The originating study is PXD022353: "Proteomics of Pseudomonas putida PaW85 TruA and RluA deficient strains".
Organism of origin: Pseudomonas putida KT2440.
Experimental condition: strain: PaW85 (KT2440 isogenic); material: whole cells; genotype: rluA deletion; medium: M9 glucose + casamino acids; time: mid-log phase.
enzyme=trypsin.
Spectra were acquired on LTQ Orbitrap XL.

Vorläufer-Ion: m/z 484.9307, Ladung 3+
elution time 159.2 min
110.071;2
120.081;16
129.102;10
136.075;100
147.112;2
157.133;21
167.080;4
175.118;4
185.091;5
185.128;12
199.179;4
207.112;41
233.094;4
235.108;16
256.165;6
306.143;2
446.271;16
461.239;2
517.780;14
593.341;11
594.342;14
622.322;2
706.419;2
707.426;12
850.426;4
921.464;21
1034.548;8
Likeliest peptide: YAAIIADIKESMK - 99%
Modified residues: none; Calculated mass: 1451.7694 Da; Intensity explained: 74%; Bond coverage: 7 of 12; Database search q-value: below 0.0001; Protein match: Protein translocase subunit SecA (secA, Q88N69); Protein's organism: Pseudomonas putida; Residues whose order the peaks leave open: Y1-A2, D7-I8, K9-M12
Peaks accounted for:
110.071;2 <?>
120.081;16 <?>
129.102;10 <y1-H2O>
136.075;100 <Imm-Y>
147.112;2 <y1>
157.133;21 <internal AI-CO>
167.080;4 <?>
175.118;4 <?>
185.091;5 <?>
185.128;12 <internal AI>
199.179;4 <?>
207.112;41 <a2>
233.094;4 <?>
235.108;16 <b2>
256.165;6 <internal AAI>
306.143;2 <b3>
446.271;16 <?>
461.239;2 <y8^2>
517.780;14 <y9^2>
593.341;11 <?>
594.342;14 <?>
622.322;2 <y5>
706.419;2 <?>
707.426;12 <?>
850.426;4 <y7>
921.464;21 <y8>
1034.548;8 <y9>